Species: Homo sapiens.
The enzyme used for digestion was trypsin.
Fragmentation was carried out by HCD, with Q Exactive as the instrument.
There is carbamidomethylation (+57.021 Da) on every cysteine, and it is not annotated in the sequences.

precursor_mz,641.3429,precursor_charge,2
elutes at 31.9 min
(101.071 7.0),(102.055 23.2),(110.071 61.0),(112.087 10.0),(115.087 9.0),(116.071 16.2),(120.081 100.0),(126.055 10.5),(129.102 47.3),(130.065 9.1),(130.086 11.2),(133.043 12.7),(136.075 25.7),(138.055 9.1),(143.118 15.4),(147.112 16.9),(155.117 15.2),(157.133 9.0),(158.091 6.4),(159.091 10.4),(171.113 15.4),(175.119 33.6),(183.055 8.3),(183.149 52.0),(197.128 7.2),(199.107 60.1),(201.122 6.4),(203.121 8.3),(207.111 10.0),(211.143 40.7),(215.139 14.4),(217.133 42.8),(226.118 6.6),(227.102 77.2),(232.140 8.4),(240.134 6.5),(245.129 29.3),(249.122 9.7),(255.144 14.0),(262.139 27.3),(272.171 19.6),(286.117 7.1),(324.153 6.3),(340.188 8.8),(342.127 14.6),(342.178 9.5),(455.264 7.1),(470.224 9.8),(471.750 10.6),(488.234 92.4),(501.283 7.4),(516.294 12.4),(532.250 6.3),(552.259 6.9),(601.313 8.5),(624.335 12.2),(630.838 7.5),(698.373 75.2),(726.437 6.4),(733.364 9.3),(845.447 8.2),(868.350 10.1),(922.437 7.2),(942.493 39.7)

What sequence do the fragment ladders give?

A neutral mass of 1280.671 Da follows from the precursor at m/z 641.3429 with charge 2+.

The y ladder begins at 19.018 (water plus a proton) and is read from the C-terminus:
y1 147.112: +128.094 = K
y2 262.139: +115.027 = D
y4 488.234: +226.095 = a gap that could be E + P
y5 601.313: +113.079 = L/I
y6 698.373: +97.060 = P
y7 845.447: +147.074 = F
y8 942.493: +97.046 = P
The whole peptide (MH+) lies 339.19 above the last y ion, matching an unassigned stretch

b-ion ladder, read starting at the N-terminus, from a single proton (1.007):
b2 211.143: +210.136 = a gap that could be L/I + P
b3 340.188: +129.045 = E

Result: {210.136}EPFPL{226.095}DK, incomplete where a mass is shown. Mass does not tell L from I, so L stands for either.

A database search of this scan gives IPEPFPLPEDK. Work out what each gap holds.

210.136 Da is IP, whose residues add up to 210.137.
226.095 Da is PE, whose residues add up to 226.095.
Peptide mass: 1280.665 Da (calculated).

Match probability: 0.99
Peak labels: 102.06 immonium E, 120.08 immonium F, 129.10 y1-H2O, 130.09 y1-NH3, 147.11 y1, 183.15 a2, 211.14 b2, 262.14 y2, 324.15 internal PEP, 340.19 b3, 342.13 internal PED, 342.18 internal PFP, 455.26 internal PFPL, 470.22 y4-H2O, 471.75 y8++, 488.23 y4, 601.31 y5, 698.37 y6, 845.45 y7, 942.49 y8